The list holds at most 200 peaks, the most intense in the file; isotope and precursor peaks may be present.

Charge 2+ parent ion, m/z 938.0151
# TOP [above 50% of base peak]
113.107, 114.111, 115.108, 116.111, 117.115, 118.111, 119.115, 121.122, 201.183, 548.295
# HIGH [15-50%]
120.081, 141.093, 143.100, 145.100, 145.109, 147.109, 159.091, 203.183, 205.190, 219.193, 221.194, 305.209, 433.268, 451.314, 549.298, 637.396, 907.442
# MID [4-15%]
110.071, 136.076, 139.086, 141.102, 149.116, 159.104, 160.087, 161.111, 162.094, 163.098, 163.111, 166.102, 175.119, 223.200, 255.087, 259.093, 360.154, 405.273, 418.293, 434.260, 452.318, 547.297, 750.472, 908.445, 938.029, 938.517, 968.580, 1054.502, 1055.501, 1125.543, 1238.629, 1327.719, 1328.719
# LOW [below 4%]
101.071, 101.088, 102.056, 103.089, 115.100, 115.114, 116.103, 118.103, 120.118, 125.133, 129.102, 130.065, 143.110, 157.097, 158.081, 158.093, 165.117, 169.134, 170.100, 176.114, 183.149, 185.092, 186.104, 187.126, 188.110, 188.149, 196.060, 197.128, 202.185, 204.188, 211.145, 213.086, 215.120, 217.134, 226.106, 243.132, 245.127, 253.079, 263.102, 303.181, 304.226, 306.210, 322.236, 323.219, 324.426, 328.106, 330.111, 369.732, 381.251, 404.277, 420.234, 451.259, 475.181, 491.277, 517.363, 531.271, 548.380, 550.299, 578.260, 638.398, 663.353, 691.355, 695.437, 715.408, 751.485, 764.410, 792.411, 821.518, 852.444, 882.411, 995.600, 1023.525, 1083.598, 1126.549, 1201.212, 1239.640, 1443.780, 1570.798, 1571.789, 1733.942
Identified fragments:
y1 +K[iTRAQ8plex]	451.314
y2 +W	637.396
y3 +L	750.472
y4 +A	821.518
y5 +F	968.580
y6 +D	1083.598
y8 +PF	1327.719
b1 +[iTRAQ8plex]-Q	433.268
b2 +D	548.295
b4 +PF	792.411
b5 +D	907.442
b6 +F	1054.502
b7 +A	1125.543
b8 +L	1238.629
b2-NH3	531.271
a1	405.273
int. DPF	360.154
int. DPFD	475.181
int. PFDFA	578.260
imm Q	101.071
imm W	159.091
whole tag	305.209
reporter ion	113.107
reporter ion	114.111
reporter ion	115.108
reporter ion	115.114
reporter ion	116.103
reporter ion	116.111
reporter ion	117.115
reporter ion	118.103
reporter ion	118.111
reporter ion	119.115
reporter ion	120.118
reporter ion	121.122
whole tag iso1	306.210
y1 iso1	452.318
b2 iso1	549.298
b2 iso2	550.299
y2 iso1	638.398
b5 iso1	908.445
b6 iso1	1055.501
b7 iso1	1126.549
b8 iso1	1239.640
y8 iso1	1328.719
Peptide candidates:
1) [iTRAQ8plex]-QDPFDFALWK[iTRAQ8plex]: 0.99
PTMs: an iTRAQ 8-plex tag on the N-terminus and an iTRAQ 8-plex tag on K10
Molecular formula: C76[13C]14H131N19[15N]2O22
Monoisotopic mass: 1874.0188 Da
Error: -1.7 ppm
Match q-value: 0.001
From protein: Cysteine--tRNA ligase (cysS, B0JJL5)
Order not fixed by the main ion series: P3-F4

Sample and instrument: The sample was sourced from Microcystis aeruginosa. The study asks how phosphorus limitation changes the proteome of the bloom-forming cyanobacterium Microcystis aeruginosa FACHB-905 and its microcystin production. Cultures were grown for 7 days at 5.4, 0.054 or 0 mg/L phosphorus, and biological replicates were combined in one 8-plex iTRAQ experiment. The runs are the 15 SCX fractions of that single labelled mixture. Sample details: strain: FACHB-905; material: cells; medium: BG-11 with varied phosphorus; time: 7 days; mixed conditions: phosphorus 5.4 mg/L (2 replicates), 0.054 mg/L (3 replicates), 0 mg/L (3 replicates); fraction: SCX fraction 6. Cleavage enzyme: trypsin. Setup: Q Exactive HF, HCD.